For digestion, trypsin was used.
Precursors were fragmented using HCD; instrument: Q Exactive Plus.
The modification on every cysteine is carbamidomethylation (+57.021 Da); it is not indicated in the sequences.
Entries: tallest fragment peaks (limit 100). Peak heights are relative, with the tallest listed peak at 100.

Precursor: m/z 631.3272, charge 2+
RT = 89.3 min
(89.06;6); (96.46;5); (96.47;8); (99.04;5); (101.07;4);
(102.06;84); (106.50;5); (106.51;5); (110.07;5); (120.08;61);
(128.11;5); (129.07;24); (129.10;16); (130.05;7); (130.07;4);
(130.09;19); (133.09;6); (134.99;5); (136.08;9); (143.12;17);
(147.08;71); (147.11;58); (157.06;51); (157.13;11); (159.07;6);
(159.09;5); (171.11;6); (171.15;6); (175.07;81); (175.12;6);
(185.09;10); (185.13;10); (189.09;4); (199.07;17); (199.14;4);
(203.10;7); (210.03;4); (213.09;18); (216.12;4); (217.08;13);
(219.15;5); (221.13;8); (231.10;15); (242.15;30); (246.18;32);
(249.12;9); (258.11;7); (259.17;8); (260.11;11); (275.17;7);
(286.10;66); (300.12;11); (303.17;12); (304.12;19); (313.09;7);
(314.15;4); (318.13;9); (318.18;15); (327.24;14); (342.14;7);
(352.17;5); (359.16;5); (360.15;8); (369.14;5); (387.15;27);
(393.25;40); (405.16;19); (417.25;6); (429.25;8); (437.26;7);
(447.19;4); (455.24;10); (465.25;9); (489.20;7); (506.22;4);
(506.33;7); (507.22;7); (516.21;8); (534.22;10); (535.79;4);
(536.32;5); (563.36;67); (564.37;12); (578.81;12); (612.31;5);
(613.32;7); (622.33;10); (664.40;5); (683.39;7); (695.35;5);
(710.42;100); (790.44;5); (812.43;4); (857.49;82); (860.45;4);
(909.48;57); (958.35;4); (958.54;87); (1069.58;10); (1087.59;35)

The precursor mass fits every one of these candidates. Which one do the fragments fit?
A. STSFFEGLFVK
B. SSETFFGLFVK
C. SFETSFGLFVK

The answer is B.

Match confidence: 99%
Matched peaks: immonium E at 102.06, immonium F at 120.08, y1-H2O at 129.10, y1-NH3 at 130.09, internal-GL-CO at 143.12, a2 at 147.08, y1 at 147.11, b2-H2O at 157.06, internal-GL at 171.11, b2 at 175.07, internal-SE-CO at 189.09, internal-SE-H2O at 199.07, internal-ET-CO at 203.10, internal-ET-H2O at 213.09, internal-SE at 217.08, internal-TF-CO at 221.13, internal-ET at 231.10, y2 at 246.18, internal-TF at 249.12, b3-H2O at 286.10, internal-SET-H2O at 300.12, b3 at 304.12, internal-SET at 318.13, internal-FGL at 318.18, internal-FFG at 352.17, b4-H2O at 387.15, y3 at 393.25, b4 at 405.16, internal-GLFV at 417.25, y7(2+) at 429.25, internal-FFGL at 465.25, y4 at 506.33, b5-H2O at 534.22, y9-NH3(2+) at 535.79, y5 at 563.36, y10-H2O(2+) at 578.81, parent-H2O(2+) at 622.33, y6 at 710.42, y7 at 857.49, y8 at 958.54, y9-H2O at 1069.58, y9 at 1087.59